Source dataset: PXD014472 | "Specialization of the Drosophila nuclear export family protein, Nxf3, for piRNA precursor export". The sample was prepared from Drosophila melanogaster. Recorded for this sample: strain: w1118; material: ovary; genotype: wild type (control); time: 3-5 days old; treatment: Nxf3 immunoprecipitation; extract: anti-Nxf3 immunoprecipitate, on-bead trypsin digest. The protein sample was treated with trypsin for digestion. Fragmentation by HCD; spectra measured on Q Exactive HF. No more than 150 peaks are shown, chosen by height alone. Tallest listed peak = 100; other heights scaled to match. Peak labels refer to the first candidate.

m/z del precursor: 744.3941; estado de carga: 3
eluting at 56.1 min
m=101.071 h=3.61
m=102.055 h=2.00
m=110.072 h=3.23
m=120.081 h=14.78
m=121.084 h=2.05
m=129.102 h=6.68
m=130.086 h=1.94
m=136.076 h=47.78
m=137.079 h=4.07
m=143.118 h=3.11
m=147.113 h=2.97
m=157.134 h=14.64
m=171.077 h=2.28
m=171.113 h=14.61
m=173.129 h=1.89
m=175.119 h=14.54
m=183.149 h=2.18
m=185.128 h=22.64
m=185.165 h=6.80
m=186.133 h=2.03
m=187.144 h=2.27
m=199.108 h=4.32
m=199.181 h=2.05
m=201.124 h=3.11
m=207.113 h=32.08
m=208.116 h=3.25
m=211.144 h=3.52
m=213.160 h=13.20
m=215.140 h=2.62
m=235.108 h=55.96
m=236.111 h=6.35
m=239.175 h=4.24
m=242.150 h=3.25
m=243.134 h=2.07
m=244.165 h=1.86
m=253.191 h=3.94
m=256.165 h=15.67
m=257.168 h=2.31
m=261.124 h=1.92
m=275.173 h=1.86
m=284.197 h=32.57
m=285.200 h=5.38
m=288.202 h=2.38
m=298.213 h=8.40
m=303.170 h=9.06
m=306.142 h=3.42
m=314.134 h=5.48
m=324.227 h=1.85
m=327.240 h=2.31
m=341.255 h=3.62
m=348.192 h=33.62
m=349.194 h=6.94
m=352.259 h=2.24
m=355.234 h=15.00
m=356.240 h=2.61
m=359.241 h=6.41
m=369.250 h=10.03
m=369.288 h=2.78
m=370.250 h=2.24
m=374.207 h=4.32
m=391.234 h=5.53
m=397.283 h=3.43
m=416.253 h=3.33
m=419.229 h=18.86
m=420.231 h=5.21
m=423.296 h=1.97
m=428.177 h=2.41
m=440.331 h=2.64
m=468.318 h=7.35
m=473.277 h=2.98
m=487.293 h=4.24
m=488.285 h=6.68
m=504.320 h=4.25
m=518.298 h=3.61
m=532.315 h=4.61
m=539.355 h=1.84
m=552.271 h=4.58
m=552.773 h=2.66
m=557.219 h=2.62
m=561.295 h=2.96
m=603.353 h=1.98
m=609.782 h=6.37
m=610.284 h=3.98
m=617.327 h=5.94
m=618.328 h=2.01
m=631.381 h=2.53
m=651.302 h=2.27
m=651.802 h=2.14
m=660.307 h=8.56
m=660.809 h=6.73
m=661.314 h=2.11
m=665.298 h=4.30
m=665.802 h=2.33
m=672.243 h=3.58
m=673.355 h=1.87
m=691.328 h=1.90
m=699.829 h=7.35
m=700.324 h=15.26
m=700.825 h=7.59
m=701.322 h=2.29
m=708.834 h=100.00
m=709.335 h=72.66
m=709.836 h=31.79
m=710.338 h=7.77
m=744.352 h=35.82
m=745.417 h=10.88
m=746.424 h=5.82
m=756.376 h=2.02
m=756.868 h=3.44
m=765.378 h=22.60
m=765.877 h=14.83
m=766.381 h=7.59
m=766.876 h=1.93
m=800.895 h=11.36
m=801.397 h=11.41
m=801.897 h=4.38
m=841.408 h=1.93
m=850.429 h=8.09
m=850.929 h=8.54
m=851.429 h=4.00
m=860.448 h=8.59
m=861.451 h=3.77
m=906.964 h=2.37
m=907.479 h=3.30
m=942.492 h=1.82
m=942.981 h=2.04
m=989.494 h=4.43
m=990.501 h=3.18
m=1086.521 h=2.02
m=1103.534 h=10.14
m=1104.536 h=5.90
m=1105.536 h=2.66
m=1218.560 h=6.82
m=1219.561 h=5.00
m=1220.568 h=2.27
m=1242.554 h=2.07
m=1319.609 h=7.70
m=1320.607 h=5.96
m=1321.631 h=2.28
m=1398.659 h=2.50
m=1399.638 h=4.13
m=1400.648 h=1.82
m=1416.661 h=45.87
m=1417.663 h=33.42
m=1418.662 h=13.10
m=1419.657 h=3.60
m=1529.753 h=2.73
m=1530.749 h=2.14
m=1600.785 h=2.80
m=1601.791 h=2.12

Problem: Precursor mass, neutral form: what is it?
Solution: 2230.160 Da, found by subtracting 1.00728 from the m/z and multiplying the difference by 3.

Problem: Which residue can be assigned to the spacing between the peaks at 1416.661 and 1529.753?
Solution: Taking the difference yields 113.092, in agreement with leucine or isoleucine (L/I), residue mass 113.084.

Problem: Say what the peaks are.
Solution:
175.119 y1 +R
288.202 y2 +L
359.241 y3 +A
488.285 y4 +E
617.327 y5 +E
860.448 y7 +DK
989.494 y8 +E
1103.534 y9 +N
552.271 y9(2+)
1218.560 y10 +D
609.782 y10(2+)
1319.609 y11 +T
660.307 y11(2+)
1416.661 y12 +P
708.834 y12(2+)
1529.753 y13 +L
765.378 y13(2+)
1600.785 y14 +A
800.895 y14(2+)
850.429 y15(2+) +V
906.964 y16(2+) +L
942.492 y17(2+) +A
235.108 b2 +YA
348.192 b3 +L
419.229 b4 +A
532.315 b5 +L
631.381 b6 +V
651.302 y11-H2O(2+)
1398.659 y12-H2O
1399.638 y12-NH3
699.829 y12-H2O(2+)
700.324 y12-NH3(2+)
756.376 y13-H2O(2+)
756.868 y13-NH3(2+)
207.113 a2
391.234 a4
504.320 a5
143.118 internal-VA-CO
157.134 internal-AL-CO
171.113 internal-VA
183.149 internal-LP-CO
185.128 internal-AL
185.165 internal-LV-CO
199.108 internal-PT
211.144 internal-LP
213.160 internal-LV
256.165 internal-ALA
284.197 internal-ALV
298.213 internal-LAL
314.134 internal-PTD
355.234 internal-ALVA
369.250 internal-ALAL
397.283 internal-LALV
428.177 internal-PTDN
557.219 internal-PTDNE
672.243 internal-PTDNED
102.055 immonium E
136.076 immonium Y
137.079 immonium Y+i
186.133 internal-AL+i
208.116 a2+i
236.111 b2+i
257.168 internal-ALA+i
285.200 internal-ALV+i
349.194 b3+i
356.240 internal-ALVA+i
370.250 internal-ALAL+i
420.231 b4+i
552.773 y9(2+)+i
610.284 y10(2+)+i
618.328 y5+i
651.802 y11-H2O(2+)+i
660.809 y11(2+)+i
661.314 y11(2+)+2i
700.825 y12-NH3(2+)+i
701.322 y12-NH3(2+)+2i
709.335 y12(2+)+i
709.836 y12(2+)+2i
710.338 y12(2+)+3i
765.877 y13(2+)+i
766.381 y13(2+)+2i
766.876 y13(2+)+3i
801.397 y14(2+)+i
801.897 y14(2+)+2i
850.929 y15(2+)+i
851.429 y15(2+)+2i
861.451 y7+i
990.501 y8+i
1104.536 y9+i
1105.536 y9+2i
1219.561 y10+i
1220.568 y10+2i
1320.607 y11+i
1400.648 y12-NH3+i
1417.663 y12+i
1418.662 y12+2i
1419.657 y12+3i
1530.749 y13+i
1601.791 y14+i

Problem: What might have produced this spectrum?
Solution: YALALVALPTDNEDKEEALR
Est. probability: 99%

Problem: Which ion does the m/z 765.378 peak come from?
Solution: Ion y13(2+) is the peak at m/z 765.378: the last 13 residues (LPTDNEDKEEALR), charge 2+.